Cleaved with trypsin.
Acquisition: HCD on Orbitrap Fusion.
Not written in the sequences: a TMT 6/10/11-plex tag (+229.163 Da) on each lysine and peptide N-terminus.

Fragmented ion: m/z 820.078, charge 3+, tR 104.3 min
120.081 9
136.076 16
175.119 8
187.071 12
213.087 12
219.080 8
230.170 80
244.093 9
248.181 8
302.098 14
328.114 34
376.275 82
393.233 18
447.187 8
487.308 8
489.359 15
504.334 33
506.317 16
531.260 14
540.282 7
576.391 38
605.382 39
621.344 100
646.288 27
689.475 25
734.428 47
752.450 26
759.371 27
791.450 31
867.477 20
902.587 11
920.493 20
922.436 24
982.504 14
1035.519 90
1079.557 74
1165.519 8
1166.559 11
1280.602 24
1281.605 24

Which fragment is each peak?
[(376.275, "y1 +K"), (504.334, "y2 +Q"), (605.382, "y3 +T"), (752.450, "y4 +F"), (867.477, "y5 +D"), (982.504, "y6 +D"), (1079.557, "y7 +P"), (540.282, "y7++"), (393.233, "b1 +Y"), (506.317, "b2 +L"), (621.344, "b3 +D"), (734.428, "b4 +I"), (791.450, "b5 +G"), (920.493, "b6 +E"), (1035.519, "b7 +D"), (1166.559, "b8 +M"), (1280.602, "b9 +N"), (487.308, "y2-NH3"), (187.071, "int. GE"), (213.087, "int. PD"), (302.098, "int. GED"), (328.114, "int. PDD"), (120.081, "imm(F)"), (136.076, "imm(Y)"), (230.170, "tag ion"), (1281.605, "b9 isotope")]

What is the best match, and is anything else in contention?
YLDIGEDMNVPDDFTQK - confident

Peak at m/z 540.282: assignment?
You are looking at y7++ at m/z 540.282, which corresponds to the last 7 residues (PDDFTQK), charge 2+.